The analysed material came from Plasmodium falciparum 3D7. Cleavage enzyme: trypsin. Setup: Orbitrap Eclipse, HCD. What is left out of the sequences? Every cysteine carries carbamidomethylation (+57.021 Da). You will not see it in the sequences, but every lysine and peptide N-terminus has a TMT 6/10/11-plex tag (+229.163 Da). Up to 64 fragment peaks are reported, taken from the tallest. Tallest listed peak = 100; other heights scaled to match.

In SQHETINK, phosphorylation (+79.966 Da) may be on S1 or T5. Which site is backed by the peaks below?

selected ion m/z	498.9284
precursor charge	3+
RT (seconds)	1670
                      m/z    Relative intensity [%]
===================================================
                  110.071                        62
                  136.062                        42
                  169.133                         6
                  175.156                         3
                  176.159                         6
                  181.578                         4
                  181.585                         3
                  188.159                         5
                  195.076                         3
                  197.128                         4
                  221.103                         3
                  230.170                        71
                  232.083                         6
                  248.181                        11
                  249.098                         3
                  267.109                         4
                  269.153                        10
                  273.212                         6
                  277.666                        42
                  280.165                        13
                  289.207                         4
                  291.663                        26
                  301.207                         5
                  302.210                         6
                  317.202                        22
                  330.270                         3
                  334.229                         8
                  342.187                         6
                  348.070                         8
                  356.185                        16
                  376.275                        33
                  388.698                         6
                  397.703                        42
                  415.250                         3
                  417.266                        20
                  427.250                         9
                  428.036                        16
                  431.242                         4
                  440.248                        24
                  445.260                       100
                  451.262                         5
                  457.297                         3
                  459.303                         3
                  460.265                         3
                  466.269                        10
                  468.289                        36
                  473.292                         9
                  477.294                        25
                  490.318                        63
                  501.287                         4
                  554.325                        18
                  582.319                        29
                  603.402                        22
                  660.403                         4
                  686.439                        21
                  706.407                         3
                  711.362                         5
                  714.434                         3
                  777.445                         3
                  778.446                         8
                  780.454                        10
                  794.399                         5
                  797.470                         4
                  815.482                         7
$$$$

With the modification on T5 there is a fit to b3++ at 291.663, b2 at 445.260 and b3 at 582.319; with it on S1 there is not. With the modification at T5, the peptide reads SQHET(+79.97)INK.

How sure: very strong, 99%
Peak assignments:
- H immonium, 110.071
- tag ion, 230.170
- int(HE-H2O), 249.098
- int(HE), 267.109
- a1, 289.207
- b3++, 291.663
- b1, 317.202
- b4++, 356.185
- y1, 376.275
- b5-H3PO4++, 397.703
- a2, 417.266
- b2-H2O, 427.250
- b2, 445.260
- precursor-H3PO4+++, 466.269
- y2-NH3, 473.292
- y2, 490.318
- a3, 554.325
- b3, 582.319
- y3, 603.402
- y4-H3PO4, 686.439
- b4, 711.362
- b5-H3PO4, 794.399
- y5-H3PO4, 815.482